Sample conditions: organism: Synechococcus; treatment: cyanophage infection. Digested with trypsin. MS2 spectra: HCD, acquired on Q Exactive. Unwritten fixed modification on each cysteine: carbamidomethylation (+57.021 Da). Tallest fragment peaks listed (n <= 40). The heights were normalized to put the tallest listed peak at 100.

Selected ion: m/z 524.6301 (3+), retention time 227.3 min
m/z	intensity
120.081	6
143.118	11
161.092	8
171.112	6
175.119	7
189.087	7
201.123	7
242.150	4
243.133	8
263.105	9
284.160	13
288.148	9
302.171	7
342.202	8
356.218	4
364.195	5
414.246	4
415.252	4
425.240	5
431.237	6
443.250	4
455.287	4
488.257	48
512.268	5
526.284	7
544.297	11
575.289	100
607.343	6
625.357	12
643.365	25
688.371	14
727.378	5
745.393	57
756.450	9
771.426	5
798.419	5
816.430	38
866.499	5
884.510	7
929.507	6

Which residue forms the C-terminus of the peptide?
R (arginine).

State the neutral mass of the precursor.
The m/z less the proton mass (1.00728), all multiplied by 3, is 1570.868 Da.

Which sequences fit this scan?
TSLLEVIAGLSGQQR, probability 0.99

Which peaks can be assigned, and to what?
y1 +R at 175.119; y3 +QQ at 431.237; y4 +G at 488.257; y5 +S at 575.289; y5 2+ at 288.148; y6 +L at 688.371; y7 +G at 745.393; y8 +A at 816.430; y9 +I at 929.507; b2 +TS at 189.087; b3 +L at 302.171; b4 +L at 415.252; b5 +E at 544.297; b6 +V at 643.365; b7 +I at 756.450; b9 +AG at 884.510; y7-H2O at 727.378; y7-H2O 2+ at 364.195; y8-H2O at 798.419; b3-H2O at 284.160; b5-H2O at 526.284; b6-H2O at 625.357; b9-H2O at 866.499; a2 at 161.092; internal GL-CO at 143.118; internal GL at 171.112; internal SL at 201.123; internal IAG at 242.150; internal LE at 243.133; internal LEV at 342.202; internal LLE at 356.218; internal SLLE at 443.250; internal LLEV at 455.287

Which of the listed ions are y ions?
y1, y3, y4, y5, y6, y7, y8 and y9.